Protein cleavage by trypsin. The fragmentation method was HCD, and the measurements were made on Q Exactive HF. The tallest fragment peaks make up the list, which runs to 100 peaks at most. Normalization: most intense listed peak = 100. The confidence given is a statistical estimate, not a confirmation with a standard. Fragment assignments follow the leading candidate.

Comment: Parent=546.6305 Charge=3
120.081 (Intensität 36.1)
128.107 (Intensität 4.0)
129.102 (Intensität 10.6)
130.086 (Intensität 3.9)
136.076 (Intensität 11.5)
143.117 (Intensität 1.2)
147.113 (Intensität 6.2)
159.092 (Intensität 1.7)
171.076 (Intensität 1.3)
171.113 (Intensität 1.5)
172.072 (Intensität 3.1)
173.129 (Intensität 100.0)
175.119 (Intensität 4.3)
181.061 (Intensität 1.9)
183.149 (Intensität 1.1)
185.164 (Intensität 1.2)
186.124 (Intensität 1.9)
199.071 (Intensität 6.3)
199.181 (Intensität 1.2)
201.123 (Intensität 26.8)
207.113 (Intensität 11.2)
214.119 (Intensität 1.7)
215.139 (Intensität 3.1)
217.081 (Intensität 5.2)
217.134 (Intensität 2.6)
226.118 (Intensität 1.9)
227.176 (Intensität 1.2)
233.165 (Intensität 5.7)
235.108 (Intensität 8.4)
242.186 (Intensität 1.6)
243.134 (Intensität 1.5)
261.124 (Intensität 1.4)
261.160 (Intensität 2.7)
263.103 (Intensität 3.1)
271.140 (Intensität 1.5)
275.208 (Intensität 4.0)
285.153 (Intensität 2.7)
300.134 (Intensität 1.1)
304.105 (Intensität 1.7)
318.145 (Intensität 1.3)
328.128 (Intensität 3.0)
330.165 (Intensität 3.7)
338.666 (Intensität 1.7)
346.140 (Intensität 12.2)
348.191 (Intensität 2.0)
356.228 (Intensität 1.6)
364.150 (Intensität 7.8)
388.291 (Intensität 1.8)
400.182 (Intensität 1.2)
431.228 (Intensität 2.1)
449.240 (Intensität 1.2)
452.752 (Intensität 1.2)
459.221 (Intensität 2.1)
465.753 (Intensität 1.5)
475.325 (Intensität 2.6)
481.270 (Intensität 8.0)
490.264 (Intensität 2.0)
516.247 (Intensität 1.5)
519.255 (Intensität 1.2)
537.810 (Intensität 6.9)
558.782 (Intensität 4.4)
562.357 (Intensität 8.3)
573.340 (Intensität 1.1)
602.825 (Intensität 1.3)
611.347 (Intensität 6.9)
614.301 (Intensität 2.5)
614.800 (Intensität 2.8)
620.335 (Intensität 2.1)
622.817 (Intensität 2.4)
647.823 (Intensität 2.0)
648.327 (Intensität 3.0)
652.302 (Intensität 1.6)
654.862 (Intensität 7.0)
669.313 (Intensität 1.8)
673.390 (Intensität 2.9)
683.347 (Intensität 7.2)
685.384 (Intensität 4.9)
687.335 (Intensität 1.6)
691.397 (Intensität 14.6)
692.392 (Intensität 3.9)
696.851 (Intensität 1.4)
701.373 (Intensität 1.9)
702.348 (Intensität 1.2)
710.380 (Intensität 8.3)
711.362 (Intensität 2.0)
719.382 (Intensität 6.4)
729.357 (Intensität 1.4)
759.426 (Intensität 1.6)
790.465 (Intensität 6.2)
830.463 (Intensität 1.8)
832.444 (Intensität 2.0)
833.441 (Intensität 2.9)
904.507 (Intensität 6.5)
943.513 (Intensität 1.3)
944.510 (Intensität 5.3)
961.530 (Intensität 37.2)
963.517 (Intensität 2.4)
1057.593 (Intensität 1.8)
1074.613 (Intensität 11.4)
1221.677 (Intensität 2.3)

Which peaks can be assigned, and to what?
y1: 147.113
y2: 275.208
y3: 388.291
y4: 475.325
y5: 562.357
y6: 691.397
y7: 790.465
y8: 904.507
y8^2: 452.752
y9: 961.530
y9^2: 481.270
y10: 1074.613
y10^2: 537.810
y11: 1221.677
y11^2: 611.347
y12^2: 654.862
y13^2: 719.382
b2: 201.123
b3: 330.165
y1-H2O: 129.102
y1-NH3: 130.086
y6-H2O: 673.390
y9-H2O: 943.513
y9-NH3: 944.510
y10-NH3: 1057.593
y11-NH3^2: 602.825
y13-H2O^2: 710.380
a2: 173.129
LG-CO internal: 143.117
LG internal: 171.113
GN internal: 172.072
NV-CO internal: 186.124
ES-H2O internal: 199.071
SF-CO internal: 207.113
NV internal: 214.119
LE-CO internal: 215.139
ES internal: 217.081
FL-CO internal: 233.165
SF internal: 235.108
LK internal: 242.186
LE internal: 243.134
FL internal: 261.160
GNV internal: 271.140
LGN internal: 285.153
ESF-H2O internal: 346.140
SFL internal: 348.191
ESF internal: 364.150
GNVE internal: 400.182
immonium F: 120.081

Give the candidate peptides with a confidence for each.
SLESFLGNVESSLKK (0.99)

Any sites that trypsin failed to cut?
Missed after K14; count 1.

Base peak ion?
The annotation at m/z 173.129 is a2, which stands for the first 2 residues (SL), charge 1+, minus CO.

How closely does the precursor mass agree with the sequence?
Calculation gives m/z 546.6297, hence an error of +1.5 ppm.

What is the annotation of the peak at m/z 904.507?
The ion observed at m/z 904.507 is y8. It represents the last 8 residues (NVESSLKK), charge 1+.